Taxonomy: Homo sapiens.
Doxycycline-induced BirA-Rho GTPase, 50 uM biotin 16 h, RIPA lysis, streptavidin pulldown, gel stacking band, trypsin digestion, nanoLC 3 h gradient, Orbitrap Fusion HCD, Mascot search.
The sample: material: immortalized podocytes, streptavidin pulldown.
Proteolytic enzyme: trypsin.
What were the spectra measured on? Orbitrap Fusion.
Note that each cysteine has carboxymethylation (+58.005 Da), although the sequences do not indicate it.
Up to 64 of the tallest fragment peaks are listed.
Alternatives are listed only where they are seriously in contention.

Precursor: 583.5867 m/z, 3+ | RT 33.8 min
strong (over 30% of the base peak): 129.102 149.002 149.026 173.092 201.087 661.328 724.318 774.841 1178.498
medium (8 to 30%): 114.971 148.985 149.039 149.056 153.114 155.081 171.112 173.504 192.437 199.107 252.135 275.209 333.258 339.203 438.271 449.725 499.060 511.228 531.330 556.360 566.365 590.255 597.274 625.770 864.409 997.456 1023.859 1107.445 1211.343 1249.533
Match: no peptide assigned